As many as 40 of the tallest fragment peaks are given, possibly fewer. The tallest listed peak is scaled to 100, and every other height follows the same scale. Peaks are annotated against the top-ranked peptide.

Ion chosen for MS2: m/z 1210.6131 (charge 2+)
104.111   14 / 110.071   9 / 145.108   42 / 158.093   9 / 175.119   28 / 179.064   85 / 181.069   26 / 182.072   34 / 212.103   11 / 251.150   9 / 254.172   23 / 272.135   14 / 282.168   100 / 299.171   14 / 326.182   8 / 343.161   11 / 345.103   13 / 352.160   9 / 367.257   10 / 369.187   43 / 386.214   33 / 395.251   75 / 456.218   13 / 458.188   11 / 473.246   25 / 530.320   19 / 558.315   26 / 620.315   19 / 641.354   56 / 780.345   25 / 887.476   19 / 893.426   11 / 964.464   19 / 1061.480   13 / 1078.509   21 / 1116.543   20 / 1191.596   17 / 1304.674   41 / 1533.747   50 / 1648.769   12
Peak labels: y(1) +R at 175.119, y(3) +PN at 386.214, y(4) +S at 473.246, y(5) +F at 620.315, y(6) +C[+57.0215] at 780.345, y(7) +L at 893.426, y(8) +A at 964.464, y(9) +N at 1078.509, y(10) +I at 1191.596, y(11) +I at 1304.674, y(14) +GGD at 1533.747, y(15) +D at 1648.769, b(1) +[+144.1021]-H at 282.168, b(2) +L at 395.251, b(3) +Y at 558.315, b(6) +TLD at 887.476, b(9) +GGD at 1116.543, y(1)-NH3 at 158.093, y(2)-NH3 at 272.135, y(3)-NH3 at 369.187, y(4)-NH3 at 456.218, y(9)-NH3 at 1061.480, b(4)-H2O at 641.354, a(1) at 254.172, a(2) at 367.257, a(3) at 530.320, internal PN at 212.103, internal INA at 299.171, internal LDGG at 343.161, internal DGGD at 345.103, imm H at 110.071, intact tag at 145.108
Likeliest peptide: [+144.1021]-HLYTLDGGDIINALC[+57.0215]FSPNR
Assignment confidence: very strong
Monoisotopic mass: 2419.2076 Da | Precursor mass error: +1.7 ppm | Taxon: Mus musculus | Order taken from the database: T4-L5, G7-D9, P18-N19

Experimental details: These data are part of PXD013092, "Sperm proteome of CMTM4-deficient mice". Source organism: Mus musculus. Digestion enzyme: trypsin. The instrument used was Q Exactive.